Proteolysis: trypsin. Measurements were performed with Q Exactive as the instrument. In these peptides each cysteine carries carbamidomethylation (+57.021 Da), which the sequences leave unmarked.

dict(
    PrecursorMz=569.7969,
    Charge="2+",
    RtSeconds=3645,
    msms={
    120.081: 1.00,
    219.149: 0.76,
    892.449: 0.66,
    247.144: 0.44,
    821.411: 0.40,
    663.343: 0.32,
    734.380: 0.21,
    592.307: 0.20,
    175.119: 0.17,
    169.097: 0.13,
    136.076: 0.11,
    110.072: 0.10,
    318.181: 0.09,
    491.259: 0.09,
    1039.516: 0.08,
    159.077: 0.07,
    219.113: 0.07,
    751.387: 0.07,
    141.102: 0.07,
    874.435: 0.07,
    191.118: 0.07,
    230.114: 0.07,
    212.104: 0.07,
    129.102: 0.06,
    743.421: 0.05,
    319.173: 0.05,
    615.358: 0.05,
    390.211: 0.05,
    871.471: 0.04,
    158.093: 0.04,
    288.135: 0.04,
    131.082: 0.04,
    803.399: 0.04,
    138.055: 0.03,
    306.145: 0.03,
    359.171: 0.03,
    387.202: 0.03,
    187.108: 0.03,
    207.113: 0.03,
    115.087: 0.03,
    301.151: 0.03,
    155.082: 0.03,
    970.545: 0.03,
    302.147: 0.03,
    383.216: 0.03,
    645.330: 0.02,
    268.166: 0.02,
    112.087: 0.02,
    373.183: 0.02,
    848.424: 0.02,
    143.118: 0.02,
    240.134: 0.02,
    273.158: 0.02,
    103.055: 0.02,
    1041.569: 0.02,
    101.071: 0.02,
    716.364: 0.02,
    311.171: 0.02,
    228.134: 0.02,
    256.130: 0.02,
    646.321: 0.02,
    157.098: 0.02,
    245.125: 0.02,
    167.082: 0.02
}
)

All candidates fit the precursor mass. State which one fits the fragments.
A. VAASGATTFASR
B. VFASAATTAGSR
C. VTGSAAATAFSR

(B)

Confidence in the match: 0.99
Explained peaks:
175.12 → y1
319.17 → y3
390.21 → y4
491.26 → y5
592.31 → y6
663.34 → y7
734.38 → y8
821.41 → y9
892.45 → y10
1039.52 → y11
247.14 → b2
318.18 → b3
158.09 → y1-NH3
245.13 → y2-NH3
302.15 → y3-NH3
373.18 → y4-NH3
645.33 → y7-H2O
646.32 → y7-NH3
716.36 → y8-H2O
803.40 → y9-H2O
874.44 → y10-H2O
387.20 → b4-H2O
219.15 → a2
131.08 → int. AS-CO
159.08 → int. AS
191.12 → int. FA-CO
212.10 → int. ASA-H2O
219.11 → int. FA
230.11 → int. ASA
288.14 → int. FAS-H2O
301.15 → int. ASAA
306.15 → int. FAS
112.09 → immonium R-NH3
120.08 → immonium F